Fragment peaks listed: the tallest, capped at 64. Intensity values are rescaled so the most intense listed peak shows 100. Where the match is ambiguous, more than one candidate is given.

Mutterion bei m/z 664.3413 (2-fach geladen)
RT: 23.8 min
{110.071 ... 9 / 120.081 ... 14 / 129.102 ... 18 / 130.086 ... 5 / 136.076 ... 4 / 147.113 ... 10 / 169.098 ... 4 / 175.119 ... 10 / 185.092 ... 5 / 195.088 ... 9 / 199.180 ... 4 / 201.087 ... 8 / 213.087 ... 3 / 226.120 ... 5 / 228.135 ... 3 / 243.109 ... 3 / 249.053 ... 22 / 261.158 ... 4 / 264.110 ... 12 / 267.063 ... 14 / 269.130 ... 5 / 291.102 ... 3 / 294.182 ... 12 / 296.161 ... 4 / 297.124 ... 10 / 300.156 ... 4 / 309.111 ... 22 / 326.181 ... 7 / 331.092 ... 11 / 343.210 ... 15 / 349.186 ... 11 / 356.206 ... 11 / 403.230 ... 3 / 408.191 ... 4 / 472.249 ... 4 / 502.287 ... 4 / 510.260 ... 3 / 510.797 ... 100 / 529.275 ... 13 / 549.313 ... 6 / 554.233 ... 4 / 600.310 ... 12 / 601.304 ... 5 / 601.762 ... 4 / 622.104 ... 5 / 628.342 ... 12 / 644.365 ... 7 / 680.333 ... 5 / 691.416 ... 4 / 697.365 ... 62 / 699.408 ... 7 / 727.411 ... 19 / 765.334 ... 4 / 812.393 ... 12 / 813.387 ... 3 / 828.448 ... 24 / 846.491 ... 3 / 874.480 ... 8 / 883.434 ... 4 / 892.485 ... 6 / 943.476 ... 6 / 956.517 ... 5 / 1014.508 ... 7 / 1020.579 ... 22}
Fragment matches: y1 +K = 147.113; y6 = 644.365; y8 +PS = 828.448; y9 +D = 943.476; y9(2+) = 472.249; y10 +A = 1014.508; b2 +EA = 201.087; y1-H2O = 129.102; y1-NH3 = 130.086; b3-H2O = 296.161
Suggested sequence: EAIADPSPEVTAK, probability 90%
Formula: C57H94N14O22; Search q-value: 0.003; Source protein: GH09096p (cyri, Q7K1H0); Position in protein: 69-81; Taxon: Drosophila melanogaster; Observed mass: 1326.668 Da; Stretches of unproven order: E1-A2, P6-S7, P8-A12

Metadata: The sample analysed here came from Drosophila melanogaster. Experimental condition: strain: Schneider 2 (S2) cells; material: cultured cells; medium: Sf-900II serum-free medium. Digested with trypsin.